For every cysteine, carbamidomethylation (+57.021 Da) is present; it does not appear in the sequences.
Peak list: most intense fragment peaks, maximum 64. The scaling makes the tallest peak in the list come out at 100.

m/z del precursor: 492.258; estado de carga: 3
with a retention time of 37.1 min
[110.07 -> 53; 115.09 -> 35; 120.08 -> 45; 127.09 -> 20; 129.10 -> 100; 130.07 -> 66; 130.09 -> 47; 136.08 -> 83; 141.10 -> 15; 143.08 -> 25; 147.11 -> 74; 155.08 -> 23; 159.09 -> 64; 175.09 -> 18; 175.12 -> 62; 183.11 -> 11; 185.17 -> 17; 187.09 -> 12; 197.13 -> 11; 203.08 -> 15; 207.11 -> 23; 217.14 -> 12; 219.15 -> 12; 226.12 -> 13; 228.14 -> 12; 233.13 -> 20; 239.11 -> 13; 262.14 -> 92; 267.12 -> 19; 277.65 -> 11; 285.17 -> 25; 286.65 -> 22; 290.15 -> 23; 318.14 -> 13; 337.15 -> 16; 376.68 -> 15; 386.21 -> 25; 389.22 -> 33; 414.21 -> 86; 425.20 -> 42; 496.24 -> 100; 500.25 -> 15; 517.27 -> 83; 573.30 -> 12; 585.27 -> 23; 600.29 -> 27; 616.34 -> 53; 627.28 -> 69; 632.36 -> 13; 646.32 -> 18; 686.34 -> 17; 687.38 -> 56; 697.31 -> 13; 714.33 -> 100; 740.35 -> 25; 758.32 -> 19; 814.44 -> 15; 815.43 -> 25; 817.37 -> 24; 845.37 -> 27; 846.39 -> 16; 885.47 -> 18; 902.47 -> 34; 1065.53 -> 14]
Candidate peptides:
1) AAIGPYSQAVQVDR 99%
Modified residues: none
Calculated mass: 1473.7576 Da
Bonds covered: 10 of 13
Protein match: 2-iminobutanoate/2-iminopropanoate deaminase (Rida, P52760)
Location: 16-29
Measured neutral mass: 1473.752 Da
Specificity: one end was not made by the enzyme
Order taken from the database: I3-P5
Labelled peaks:
a2 115.09
immonium Y 136.08
b2 143.08
y1 175.12
y2 290.15
int(GPY) 318.14
y3 389.22
y4-NH3 500.25
y4 517.27
b6 573.30
y5 616.34
int(PYSQAV) 646.32
y6 687.38
y7 815.43
y8 902.47
y9 1065.53

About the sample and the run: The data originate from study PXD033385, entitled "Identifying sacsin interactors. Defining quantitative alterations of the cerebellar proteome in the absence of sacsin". The study's record names Homo sapiens and Mus musculus. Sample details: strain: C57BL/6; material: cerebellum; genotype: Sacs knockout; extract: whole tissue lysate (8 M urea); method: Orbitrap Exploris 480. The digesting enzyme was trypsin. Acquired with HCD fragmentation.